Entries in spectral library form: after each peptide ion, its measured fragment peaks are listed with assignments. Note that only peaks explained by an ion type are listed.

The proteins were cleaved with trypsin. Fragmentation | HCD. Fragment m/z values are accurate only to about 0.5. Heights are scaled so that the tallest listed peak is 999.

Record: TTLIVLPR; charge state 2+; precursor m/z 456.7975
175.26 : 180 y1 or a2;
185.18 : 380 b2-H2O;
203.20 : 362 b2;
298.24 : 239 b3-H2O;
367.31 : 139 y3-H2O;
385.40 : 229 y3;
484.38 : 999 y4;
597.45 : 681 y5;
710.61 : 350 y6
Confidence: 0.99

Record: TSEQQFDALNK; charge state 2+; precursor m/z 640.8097
120.10 : 254 F immonium;
129.19 : 780 y1-H2O;
147.24 : 486 y1;
161.12 : 822 a2;
171.12 : 419 b2-H2O;
189.13 : 584 b2;
243.19 : 286 y2-H2O;
261.19 : 562 y2;
374.33 : 443 y3;
445.46 : 796 y4;
446.26 : 252 b4;
560.39 : 634 y5;
707.46 : 999 y6;
708.60 : 506 y6+i;
835.50 : 521 y7;
946.58 : 217 y8-NH3;
963.76 : 498 y8;
1092.71 : 415 y9
Confidence: 0.99

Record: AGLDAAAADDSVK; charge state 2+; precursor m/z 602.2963
129.12 : 361 b2;
242.30 : 210 b3;
357.25 : 338 b4;
428.26 : 161 b5;
448.31 : 325 y4;
563.28 : 196 y5;
570.34 : 230 b7;
634.45 : 470 y6;
705.45 : 476 y7;
776.54 : 723 y8;
847.58 : 385 y9;
962.65 : 999 y10;
963.52 : 171 y10+i
Confidence: 0.99